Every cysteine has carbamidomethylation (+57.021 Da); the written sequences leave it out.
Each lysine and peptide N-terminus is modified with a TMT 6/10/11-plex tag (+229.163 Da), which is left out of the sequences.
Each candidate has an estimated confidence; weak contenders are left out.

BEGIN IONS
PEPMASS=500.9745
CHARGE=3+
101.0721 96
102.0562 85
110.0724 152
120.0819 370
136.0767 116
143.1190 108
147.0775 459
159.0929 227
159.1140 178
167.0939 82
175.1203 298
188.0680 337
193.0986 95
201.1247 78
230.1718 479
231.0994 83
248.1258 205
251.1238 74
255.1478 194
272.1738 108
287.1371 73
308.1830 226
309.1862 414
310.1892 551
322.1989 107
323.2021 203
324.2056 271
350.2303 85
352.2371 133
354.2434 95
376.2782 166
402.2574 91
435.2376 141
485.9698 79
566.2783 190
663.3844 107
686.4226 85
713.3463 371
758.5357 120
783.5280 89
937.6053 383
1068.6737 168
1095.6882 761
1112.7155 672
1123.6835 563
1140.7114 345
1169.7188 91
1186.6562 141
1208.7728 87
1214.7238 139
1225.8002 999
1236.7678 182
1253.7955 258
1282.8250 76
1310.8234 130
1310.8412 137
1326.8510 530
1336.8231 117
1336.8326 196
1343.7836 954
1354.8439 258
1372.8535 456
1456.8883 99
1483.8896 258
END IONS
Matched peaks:
imm Q 101.0721
y_1 147.0775
imm W 159.0929
intact tag 230.1718
y_2-NH3 231.0994
y_2 248.1258
b_3-NH3 783.5280
b_5-NH3 937.6053
a_6 1112.7155
b_6-NH3 1123.6835
b_6 1140.7114
y_8 1214.7238
a_7 1225.8002
b_7-NH3 1236.7678
b_7 1253.7955
a_8 1326.8510
b_8-H2O 1336.8231
b_8 1354.8439
Putative IDs:
1. GKRPGWLTQ	90%
PTMs: only the fixed ones
Molecular formula: C63[13C]8H115N17[15N]2O16
Explained intensity: 39%
Protein match: H-NS histone family protein (H16_B0227, Q0K4P6)
Taxon: Cupriavidus necator
Precursor neutral mass: 1499.902 Da
Cleavage: one end was not made by the enzyme

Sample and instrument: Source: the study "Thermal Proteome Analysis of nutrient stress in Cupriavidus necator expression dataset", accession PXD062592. Organism: Cupriavidus necator H16. Sample conditions: strain: H16; material: cells. The protease here was trypsin. Measurements were performed with Q Exactive as the instrument. These are deconvoluted peaks, so an ion of higher charge, the precursor included, can appear at its 1+ m/z.